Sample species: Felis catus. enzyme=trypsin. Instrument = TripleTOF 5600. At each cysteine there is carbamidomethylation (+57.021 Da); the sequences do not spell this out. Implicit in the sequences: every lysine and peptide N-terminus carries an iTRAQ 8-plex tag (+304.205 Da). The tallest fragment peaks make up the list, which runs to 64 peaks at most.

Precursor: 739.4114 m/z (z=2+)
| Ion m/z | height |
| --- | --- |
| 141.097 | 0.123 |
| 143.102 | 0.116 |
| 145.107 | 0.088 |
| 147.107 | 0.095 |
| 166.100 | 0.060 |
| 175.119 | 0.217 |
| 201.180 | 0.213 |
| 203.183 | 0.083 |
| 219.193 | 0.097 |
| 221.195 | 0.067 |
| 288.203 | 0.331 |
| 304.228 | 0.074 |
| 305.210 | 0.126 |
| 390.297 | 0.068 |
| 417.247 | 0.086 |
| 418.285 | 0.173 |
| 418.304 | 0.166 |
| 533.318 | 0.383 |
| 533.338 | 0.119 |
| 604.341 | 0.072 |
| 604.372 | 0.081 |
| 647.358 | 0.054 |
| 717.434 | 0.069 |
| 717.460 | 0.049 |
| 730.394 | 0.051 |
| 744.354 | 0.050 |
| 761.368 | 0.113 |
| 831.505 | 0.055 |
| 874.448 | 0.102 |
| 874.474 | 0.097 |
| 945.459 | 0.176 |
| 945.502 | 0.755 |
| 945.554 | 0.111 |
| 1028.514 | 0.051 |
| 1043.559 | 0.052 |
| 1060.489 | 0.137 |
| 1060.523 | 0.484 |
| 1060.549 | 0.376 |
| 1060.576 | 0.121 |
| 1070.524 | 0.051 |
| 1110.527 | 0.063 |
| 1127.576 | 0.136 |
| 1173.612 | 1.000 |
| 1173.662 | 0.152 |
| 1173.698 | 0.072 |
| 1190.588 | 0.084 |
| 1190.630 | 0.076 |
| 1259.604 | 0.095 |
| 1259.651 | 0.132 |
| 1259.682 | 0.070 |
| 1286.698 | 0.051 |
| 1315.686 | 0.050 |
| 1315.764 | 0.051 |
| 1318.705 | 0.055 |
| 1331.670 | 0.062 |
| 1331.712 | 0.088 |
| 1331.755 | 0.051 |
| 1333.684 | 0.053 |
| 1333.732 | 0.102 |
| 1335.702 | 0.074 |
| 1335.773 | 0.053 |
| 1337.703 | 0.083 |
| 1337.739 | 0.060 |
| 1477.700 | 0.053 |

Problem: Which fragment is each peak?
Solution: 175.119 = y1, 288.203 = y2, 305.210 = intact tag, 390.297 = a1, 417.247 = y3, 418.304 = b1, 533.318 = b2, 604.372 = b3, 717.434 = b4, 730.394 = precursor-H2O²⁺, 744.354 = y6-NH3, 761.368 = y6, 874.474 = y7, 945.502 = y8, 1043.559 = b7-H2O, 1060.523 = y9, 1173.612 = b8-NH3, 1190.630 = b8, 1286.698 = b9-NH3

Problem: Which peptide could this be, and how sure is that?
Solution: IDALNTEELR (confidence 0.99)

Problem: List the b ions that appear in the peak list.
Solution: b1, b2, b3, b4 and b8.